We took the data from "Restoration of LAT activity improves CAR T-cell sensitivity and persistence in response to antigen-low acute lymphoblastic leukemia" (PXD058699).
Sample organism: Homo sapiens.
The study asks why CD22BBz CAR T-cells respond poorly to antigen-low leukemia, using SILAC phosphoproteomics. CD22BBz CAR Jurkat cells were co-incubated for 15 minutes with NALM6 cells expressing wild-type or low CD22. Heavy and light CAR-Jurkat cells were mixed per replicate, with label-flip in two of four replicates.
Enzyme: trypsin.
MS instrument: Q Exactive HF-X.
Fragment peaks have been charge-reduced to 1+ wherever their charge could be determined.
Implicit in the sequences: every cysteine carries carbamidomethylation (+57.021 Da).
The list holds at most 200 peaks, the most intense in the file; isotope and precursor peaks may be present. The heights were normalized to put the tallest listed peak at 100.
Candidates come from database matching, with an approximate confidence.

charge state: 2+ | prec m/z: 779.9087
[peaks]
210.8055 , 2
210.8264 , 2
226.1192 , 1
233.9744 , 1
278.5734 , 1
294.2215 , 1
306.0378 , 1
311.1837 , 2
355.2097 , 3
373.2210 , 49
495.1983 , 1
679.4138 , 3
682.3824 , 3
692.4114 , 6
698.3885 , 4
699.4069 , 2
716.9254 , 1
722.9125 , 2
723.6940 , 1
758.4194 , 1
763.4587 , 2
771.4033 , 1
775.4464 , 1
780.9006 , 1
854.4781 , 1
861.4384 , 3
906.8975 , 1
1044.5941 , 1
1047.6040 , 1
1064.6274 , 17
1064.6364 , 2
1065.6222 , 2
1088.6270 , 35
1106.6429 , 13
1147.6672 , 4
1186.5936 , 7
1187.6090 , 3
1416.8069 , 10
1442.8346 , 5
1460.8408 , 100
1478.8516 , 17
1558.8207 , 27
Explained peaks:
y3 +PTR	373.2210
y6 +PLD	698.3885
y9 +PLR	1064.6274
b4	495.1983
b7 +PLR	861.4384
b10 +PLD	1186.5936
y3-H2O	355.2097
y9-NH3	1047.6040
y10-H3PO4	1147.6672
b7-H3PO4	763.4587
b10-H3PO4	1088.6270
p-NH3^2	771.4033
p	1558.8207
int PLRPLD	692.4114
y9 13C	1065.6222
Top hit: ANKT(+79.97)PLRPLDPTR
Probability correct: 0.90
Mods: phosphorylation on T4; Calculated monoisotopic mass: 1557.8028 Da; Precursor mass error: +0.0 ppm; Share of listed intensity explained: 48%; Backbone bonds with an ion: 3 of 12; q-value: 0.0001; Protein match: Eukaryotic translation initiation factor 4 gamma 1 (EIF4G1, Q04637); Residues: 644-656; Precursor neutral mass: 1557.803 Da; Order not fixed by the main ion series: A1-T4, P5-R7, P8-D10, P11-R13